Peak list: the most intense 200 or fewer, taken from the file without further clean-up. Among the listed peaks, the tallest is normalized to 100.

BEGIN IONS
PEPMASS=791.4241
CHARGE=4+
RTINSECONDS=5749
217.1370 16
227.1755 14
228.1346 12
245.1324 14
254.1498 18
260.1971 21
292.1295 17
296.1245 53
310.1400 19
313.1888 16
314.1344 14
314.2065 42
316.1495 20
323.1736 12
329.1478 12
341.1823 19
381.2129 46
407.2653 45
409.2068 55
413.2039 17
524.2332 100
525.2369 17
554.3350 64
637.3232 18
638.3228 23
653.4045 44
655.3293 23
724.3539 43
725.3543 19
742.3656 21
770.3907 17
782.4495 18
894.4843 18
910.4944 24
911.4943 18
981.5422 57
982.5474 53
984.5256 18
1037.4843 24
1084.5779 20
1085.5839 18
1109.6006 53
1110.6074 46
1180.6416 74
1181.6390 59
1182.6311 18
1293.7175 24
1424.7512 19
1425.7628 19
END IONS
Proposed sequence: EPTVDISPDTVGTLSLIMLAQAQEVFFLK [strong, 90%]
PTMs: none; Elemental formula: C144H232N32O45S; Calculated mass: 3161.6570 Da; Explained intensity: 82%; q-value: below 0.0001; From protein: Programmed cell death 6-interacting protein (Pdcd6ip, Q9WU78); Species: Mus musculus
Ion assignments:
b_5-H2O: 524.23
y_10: 1180.64
y_4: 554.34
y_10 M+1: 1181.64
y_8: 981.54
b_4-H2O: 409.21
y_9: 1109.60
y_8 M+1: 982.55
int. PDT-H2O: 296.12
y_9 M+1: 1110.61
y_3: 407.27
y_5: 653.40
b_7-H2O: 724.35
int. LSL: 314.21
y_11: 1293.72
b_10-H2O: 1037.48
y_7: 910.49
b_6: 655.33
b_7: 742.37
y_2: 260.20
int. TVD: 316.15
b_3-H2O: 310.14
y_12 M+1: 1425.76
y_12: 1424.75
b_7-H2O M+1: 725.35
y_6: 782.45
b_6-H2O: 637.32
y_7 M+1: 911.49
int. PTVD: 413.20
b_5-H2O M+1: 525.24
int. LAQ: 313.19
int. IM-CO: 217.14
int. LI: 227.18
int. IM: 245.13
int. PDT: 314.13
int. AQE: 329.15

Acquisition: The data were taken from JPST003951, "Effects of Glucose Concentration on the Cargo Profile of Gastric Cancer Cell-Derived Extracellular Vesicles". The sample was taken from Mus musculus. The sample: strain: GAN-KP gastric cancer cells; material: extracellular vesicles from conditioned medium. Protein digestion was performed with trypsin. MS used: Q Exactive.